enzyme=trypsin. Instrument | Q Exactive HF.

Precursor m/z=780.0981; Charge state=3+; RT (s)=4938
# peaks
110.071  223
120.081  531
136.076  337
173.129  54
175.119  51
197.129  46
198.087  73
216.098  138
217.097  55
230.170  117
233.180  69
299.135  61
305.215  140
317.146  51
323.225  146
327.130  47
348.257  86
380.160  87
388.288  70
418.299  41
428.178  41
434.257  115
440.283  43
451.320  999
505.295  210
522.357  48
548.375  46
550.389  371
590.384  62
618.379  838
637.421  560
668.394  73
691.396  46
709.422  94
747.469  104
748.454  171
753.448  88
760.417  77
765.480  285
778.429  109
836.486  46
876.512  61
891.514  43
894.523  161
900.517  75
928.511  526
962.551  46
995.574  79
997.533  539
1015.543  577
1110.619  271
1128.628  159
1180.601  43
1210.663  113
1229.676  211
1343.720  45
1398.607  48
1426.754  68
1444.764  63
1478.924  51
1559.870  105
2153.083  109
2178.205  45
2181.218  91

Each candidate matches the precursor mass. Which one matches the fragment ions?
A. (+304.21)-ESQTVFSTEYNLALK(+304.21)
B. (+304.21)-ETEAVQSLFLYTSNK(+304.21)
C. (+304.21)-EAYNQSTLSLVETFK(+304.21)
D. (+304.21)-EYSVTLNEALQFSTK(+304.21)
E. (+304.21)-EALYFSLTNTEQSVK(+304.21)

Answer E: (+304.21)-EALYFSLTNTEQSVK(+304.21). b and y ion matches: 2 for A, 3 for B, 3 for C, 4 for D and 16 for E.

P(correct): 99%
Ions assigned: y1 +K(+304.21) 451.320, y2 +V 550.389, y3 +S 637.421, y4 +Q 765.480, y5 +E 894.523, y6 +T 995.574, y8 +TN 1210.663, b1 +(+304.21)-E 434.257, b2 +A 505.295, b3 +L 618.379, b5 +YF 928.511, b6 +S 1015.543, b7 +L 1128.628, b8 +T 1229.676, b9 +N 1343.720, b10 +T 1444.764, y4-H2O 747.469, y4-NH3 748.454, y5-H2O 876.512, b6-H2O 997.533, b7-H2O 1110.619, b10-H2O 1426.754, a3 590.384, a5 900.517, internal TN-H2O 198.087, internal TN 216.098, internal TNT-H2O 299.135, internal TNT 317.146, F immonium 120.081, Y immonium 136.076, intact tag 305.215